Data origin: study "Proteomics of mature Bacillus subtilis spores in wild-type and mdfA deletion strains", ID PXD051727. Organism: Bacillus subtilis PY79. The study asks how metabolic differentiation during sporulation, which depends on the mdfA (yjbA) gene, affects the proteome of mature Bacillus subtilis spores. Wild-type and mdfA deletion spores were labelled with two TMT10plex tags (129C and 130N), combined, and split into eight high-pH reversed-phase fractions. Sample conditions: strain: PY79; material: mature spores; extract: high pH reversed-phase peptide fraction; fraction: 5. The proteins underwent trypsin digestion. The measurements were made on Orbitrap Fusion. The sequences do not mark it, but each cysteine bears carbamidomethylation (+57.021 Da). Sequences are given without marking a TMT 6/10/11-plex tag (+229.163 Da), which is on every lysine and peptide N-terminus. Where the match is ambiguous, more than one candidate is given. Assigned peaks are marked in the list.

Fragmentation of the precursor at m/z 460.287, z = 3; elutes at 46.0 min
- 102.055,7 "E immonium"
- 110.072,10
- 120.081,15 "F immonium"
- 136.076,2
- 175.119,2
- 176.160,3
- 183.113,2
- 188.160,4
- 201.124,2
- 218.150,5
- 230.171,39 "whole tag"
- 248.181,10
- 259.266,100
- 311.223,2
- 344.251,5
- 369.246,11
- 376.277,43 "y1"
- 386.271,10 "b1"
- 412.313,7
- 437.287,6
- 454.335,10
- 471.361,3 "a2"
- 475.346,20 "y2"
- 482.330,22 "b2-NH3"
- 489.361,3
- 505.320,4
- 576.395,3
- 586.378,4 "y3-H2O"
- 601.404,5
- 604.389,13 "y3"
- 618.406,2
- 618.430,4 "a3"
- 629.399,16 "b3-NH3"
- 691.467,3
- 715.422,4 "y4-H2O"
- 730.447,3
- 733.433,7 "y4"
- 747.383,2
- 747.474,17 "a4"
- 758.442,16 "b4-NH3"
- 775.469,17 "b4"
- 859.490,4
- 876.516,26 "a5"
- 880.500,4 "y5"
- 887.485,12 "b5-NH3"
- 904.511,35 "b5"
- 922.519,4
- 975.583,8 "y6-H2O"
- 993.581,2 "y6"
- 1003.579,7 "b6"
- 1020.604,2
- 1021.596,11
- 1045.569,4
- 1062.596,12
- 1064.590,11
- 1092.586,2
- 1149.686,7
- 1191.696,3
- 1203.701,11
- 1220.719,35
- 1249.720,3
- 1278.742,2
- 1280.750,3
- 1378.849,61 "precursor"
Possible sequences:
#1 RIFEEVK 50%
#2 RLFEEVK 50%
I/L variants: identical fragment masses.
Precursor neutral mass: 1377.839 Da